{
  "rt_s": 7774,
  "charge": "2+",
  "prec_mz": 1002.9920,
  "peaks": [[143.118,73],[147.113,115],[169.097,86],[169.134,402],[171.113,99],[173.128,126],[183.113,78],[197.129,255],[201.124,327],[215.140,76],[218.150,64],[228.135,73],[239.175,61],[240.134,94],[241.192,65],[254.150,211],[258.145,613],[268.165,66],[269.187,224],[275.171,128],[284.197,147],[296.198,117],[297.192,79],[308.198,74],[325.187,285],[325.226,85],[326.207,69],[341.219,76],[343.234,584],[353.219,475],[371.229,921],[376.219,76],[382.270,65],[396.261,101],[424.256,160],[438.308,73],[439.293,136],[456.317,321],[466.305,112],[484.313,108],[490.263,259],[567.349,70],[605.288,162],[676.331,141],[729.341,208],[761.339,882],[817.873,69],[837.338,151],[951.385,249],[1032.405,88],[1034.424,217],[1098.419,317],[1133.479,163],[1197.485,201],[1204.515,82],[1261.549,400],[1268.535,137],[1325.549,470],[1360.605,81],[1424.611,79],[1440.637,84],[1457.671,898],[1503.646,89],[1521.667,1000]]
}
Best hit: ISLGLPVGAVM[+15.9949]N[+0.9840]C[+57.0215]ADNTGAK (highly likely)
Mods: oxidation on M11, deamidation on N12 and carbamidomethylation on C13
Elemental formula: C83H141N23O30S2
Precursor mass error: +1.9 ppm
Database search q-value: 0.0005
Observed mass: 2003.969 Da
Interpreted peaks: 1521.667 [y15], 371.229 [b4], 1457.671 [y15-CH4SO], 761.339 [y15 2+], 258.145 [y3-NH3], 343.234 [a4], 353.219 [b4-H2O], 1325.549 [y13], 169.134 [int(PV-CO)], 1261.549 [y13-CH4SO], 201.124 [b2], 456.317 [a5], 1098.419 [y10], 325.187 [int(PVGA)], 490.263 [y5], 197.129 [int(PV)], 951.385 [y9], 1034.424 [y10-CH4SO], 254.150 [int(PVG)], 729.341 [y15-CH4SO 2+], 1197.485 [y11], 605.288 [y6], 424.256 [int(PVGAV)], 284.197 [int(LGL)], 676.331 [y7], 1268.535 [y12], 275.171 [y3], 173.128 [a2], 296.198 [b3-H2O], 147.113 [y1], 466.305 [b5-H2O], 484.313 [b5], 171.113 [int(LG)], 1503.646 [y15-H2O], 1424.611 [y14], 183.113 [b2-H2O], 376.219 [y4], 143.118 [int(LG-CO)], 228.135 [int(VGA)], 817.873 [y16 2+], 268.165 [int(GLP)], 218.150 [y2]

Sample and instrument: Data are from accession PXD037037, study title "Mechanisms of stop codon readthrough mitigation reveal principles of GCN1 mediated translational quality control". Organisms in this study: Caenorhabditis elegans and Homo sapiens. Proteins were subjected to digestion with trypsin. Instrument = Q Exactive HF; fragmentation = HCD.